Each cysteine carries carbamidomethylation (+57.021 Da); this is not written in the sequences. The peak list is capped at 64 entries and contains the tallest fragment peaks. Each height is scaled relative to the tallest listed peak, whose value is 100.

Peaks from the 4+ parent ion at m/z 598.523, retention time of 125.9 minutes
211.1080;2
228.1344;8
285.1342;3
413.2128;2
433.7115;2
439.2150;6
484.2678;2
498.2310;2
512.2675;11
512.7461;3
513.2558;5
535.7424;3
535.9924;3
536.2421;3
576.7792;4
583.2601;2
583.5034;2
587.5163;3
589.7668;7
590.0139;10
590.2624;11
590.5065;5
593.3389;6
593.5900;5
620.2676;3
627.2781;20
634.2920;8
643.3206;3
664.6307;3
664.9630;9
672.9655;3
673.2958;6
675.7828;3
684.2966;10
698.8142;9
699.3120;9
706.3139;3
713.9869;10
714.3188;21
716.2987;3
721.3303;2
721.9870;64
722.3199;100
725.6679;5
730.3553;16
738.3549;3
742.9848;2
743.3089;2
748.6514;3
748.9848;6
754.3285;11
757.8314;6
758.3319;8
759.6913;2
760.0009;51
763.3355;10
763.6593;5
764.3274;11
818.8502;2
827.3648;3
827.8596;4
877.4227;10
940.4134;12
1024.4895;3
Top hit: LNFHPEQEEDQFFSMVHEK
Confidence: 99%
Runners-up: nothing close
Monoisotopic mass: 2390.0637 Da
Share of listed intensity explained: 70%
Bond coverage: 14 of 18
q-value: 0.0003
Measured neutral mass: 2390.063 Da
Order not shown by the fragments: P5-E6, M15-V16, H17-K19
Peak labels:
211.1080;2 [b2-NH3]
228.1344;8 [b2]
285.1342;3 [internal FH]
413.2128;2 [y3]
433.7115;2 [b7++]
439.2150;6 [y7++]
484.2678;2 [unknown]
498.2310;2 [b8++]
512.2675;11 [unknown]
512.7461;3 [y8++]
513.2558;5 [unknown]
535.7424;3 [unknown]
535.9924;3 [unknown]
536.2421;3 [unknown]
576.7792;4 [y9++]
583.2601;2 [unknown]
583.5034;2 [unknown]
587.5163;3 [unknown]
589.7668;7 [unknown]
590.0139;10 [unknown]
590.2624;11 [unknown]
590.5065;5 [unknown]
593.3389;6 [unknown]
593.5900;5 [unknown]
620.2676;3 [b10++]
627.2781;20 [y15+++]
634.2920;8 [y10++]
643.3206;3 [y5]
664.6307;3 [unknown]
664.9630;9 [unknown]
672.9655;3 [y16+++]
673.2958;6 [y16+++ 13C]
675.7828;3 [b11-NH3++]
684.2966;10 [b11++]
698.8142;9 [y11++]
699.3120;9 [y11++ 13C]
706.3139;3 [unknown]
713.9869;10 [unknown]
714.3188;21 [unknown]
716.2987;3 [unknown]
721.3303;2 [b6-NH3]
721.9870;64 [y17+++]
722.3199;100 [y17+++ 13C]
725.6679;5 [unknown]
730.3553;16 [y6]
738.3549;3 [b6]
742.9848;2 [unknown]
743.3089;2 [unknown]
748.6514;3 [unknown]
748.9848;6 [unknown]
754.3285;11 [y12-H2O++]
757.8314;6 [b12++]
758.3319;8 [b12++ 13C]
759.6913;2 [unknown]
760.0009;51 [y18+++]
763.3355;10 [y12++]
763.6593;5 [unknown]
764.3274;11 [unknown]
818.8502;2 [y13-NH3++]
827.3648;3 [y13++]
827.8596;4 [y13++ 13C]
877.4227;10 [y7]
940.4134;12 [unknown]
1024.4895;3 [y8]

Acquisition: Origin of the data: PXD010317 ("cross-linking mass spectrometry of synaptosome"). Sample: Mus musculus. Experimental condition: run type: fraction series; strain: C57BL/6; material: hippocampus; extract: synaptosome fraction; treatment: DSSO cross-linking; fraction: SCX fraction 18. The protease used was trypsin. MS instrument: LTQ Orbitrap Elite | fragmentation: CID.